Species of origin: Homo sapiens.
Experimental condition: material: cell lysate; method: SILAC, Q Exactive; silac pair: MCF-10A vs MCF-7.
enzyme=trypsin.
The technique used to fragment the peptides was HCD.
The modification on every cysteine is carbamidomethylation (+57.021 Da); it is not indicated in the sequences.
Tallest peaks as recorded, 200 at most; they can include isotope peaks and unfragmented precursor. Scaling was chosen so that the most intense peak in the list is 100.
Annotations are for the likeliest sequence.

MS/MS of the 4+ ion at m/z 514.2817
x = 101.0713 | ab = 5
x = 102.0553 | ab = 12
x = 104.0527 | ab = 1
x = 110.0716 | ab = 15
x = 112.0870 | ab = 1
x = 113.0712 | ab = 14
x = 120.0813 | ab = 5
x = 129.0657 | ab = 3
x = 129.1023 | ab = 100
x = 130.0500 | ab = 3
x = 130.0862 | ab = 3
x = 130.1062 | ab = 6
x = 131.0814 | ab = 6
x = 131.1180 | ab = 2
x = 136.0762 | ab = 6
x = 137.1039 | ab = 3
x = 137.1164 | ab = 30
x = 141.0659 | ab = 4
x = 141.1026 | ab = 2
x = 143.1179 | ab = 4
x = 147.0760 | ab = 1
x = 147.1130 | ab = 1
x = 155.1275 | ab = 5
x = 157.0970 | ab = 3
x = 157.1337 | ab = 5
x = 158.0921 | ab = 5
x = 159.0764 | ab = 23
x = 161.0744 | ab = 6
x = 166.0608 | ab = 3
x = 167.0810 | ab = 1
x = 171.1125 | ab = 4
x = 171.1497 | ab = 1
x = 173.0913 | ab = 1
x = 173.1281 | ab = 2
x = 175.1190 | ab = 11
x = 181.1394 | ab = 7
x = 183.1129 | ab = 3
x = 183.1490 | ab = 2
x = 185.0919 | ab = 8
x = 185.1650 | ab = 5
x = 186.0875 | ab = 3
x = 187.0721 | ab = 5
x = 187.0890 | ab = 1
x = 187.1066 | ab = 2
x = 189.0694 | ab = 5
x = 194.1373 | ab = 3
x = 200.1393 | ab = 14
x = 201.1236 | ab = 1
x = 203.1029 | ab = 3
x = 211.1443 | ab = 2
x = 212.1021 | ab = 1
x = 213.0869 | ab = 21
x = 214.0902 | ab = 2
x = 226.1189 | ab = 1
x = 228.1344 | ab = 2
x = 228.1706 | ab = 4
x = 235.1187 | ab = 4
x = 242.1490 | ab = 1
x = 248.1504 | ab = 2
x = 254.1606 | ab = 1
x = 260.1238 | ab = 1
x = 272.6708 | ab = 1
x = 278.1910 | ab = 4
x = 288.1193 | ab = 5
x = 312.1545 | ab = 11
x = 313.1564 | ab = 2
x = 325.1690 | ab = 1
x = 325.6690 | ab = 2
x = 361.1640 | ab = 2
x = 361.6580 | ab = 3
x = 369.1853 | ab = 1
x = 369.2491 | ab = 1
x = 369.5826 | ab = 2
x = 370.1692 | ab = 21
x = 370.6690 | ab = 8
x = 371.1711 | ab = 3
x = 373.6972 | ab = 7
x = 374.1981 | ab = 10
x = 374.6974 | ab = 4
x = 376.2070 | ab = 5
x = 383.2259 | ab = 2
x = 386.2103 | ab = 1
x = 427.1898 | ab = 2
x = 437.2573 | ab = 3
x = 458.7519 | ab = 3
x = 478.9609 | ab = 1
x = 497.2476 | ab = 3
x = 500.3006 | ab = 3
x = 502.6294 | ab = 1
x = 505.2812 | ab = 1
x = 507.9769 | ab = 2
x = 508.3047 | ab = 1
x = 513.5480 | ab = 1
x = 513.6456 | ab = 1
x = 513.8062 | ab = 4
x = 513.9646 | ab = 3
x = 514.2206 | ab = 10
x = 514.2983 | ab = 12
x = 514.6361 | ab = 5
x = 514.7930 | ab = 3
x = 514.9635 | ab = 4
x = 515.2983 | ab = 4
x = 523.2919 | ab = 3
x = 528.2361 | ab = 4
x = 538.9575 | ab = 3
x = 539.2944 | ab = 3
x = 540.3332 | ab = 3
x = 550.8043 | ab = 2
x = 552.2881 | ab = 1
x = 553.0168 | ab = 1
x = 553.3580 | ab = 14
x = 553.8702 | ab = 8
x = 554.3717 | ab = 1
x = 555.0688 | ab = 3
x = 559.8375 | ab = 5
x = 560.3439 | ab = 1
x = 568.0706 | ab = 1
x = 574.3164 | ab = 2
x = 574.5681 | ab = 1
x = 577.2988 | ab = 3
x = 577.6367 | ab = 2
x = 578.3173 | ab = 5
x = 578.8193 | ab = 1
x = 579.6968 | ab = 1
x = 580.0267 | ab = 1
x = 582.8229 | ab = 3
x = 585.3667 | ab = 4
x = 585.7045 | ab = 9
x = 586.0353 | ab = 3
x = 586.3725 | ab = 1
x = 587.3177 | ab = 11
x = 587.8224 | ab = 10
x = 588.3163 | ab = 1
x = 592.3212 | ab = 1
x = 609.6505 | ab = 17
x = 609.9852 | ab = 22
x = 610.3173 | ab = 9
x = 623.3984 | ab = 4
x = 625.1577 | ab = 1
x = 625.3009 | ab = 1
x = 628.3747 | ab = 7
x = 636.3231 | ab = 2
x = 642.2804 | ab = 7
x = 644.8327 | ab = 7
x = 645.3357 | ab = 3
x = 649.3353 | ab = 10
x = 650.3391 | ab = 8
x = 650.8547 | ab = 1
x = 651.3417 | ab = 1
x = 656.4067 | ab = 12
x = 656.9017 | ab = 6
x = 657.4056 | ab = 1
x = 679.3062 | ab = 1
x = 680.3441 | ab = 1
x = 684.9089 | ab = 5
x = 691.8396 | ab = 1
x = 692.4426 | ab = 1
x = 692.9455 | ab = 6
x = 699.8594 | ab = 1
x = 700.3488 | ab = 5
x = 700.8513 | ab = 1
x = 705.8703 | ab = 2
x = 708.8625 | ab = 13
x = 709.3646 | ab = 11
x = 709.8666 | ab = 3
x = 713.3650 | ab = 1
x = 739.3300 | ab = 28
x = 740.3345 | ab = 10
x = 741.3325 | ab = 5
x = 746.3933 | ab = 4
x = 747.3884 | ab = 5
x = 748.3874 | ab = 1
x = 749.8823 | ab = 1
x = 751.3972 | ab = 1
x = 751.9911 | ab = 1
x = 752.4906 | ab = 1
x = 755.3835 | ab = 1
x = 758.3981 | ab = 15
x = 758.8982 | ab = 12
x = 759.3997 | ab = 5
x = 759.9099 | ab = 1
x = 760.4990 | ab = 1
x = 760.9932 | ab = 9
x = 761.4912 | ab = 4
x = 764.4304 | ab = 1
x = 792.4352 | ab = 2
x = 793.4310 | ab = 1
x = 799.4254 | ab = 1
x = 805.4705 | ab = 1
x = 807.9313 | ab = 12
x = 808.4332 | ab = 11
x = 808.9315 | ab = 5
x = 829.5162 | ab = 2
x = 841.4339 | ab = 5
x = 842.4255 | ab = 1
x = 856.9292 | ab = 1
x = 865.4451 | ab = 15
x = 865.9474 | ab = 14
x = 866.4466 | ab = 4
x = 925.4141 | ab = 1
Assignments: y1 (175.12), y7++ (458.75), y9++ (587.32), y10++ (644.83), y11++ (708.86), y12++ (758.40), y13++ (807.93), y13+++ (538.96), y14++ (865.45), y14+++ (577.30), y15+++ (609.65), b2 (228.17), y1-NH3 (158.09), y9-H2O++ (578.32), y10-NH3++ (636.32), y11-H2O++ (699.86), y11-NH3++ (700.35), y12-NH3++ (749.88), y13-NH3++ (799.43), y14-NH3++ (856.93), b2-NH3 (211.14), imm. Q (101.07), imm. E (102.06), imm. R-NH3 (112.09), y13+++ iso1 (539.29), y14+++ iso1 (577.64), y9-H2O++ iso1 (578.82), y9++ iso1 (587.82), y15+++ iso1 (609.99), y15+++ iso2 (610.32), y10++ iso1 (645.34), y11-NH3++ iso1 (700.85), y11++ iso1 (709.36), y11++ iso2 (709.87), y12++ iso1 (758.90), y12++ iso2 (759.40), y13++ iso1 (808.43), y13++ iso2 (808.93), y14++ iso1 (865.95), y14++ iso2 (866.45)
Call: VKPDVVQDKETERNLQR
Match probability: 0.99
Other contenders: nothing close
Chemical formula: C86H148N28O30
Calculated monoisotopic mass: 2053.0916 Da
Precursor mass error: +3.0 ppm
From protein: RRP15-like protein (RRP15, Q9Y3B9)
Location: 148-164
Observed mass: 2053.098 Da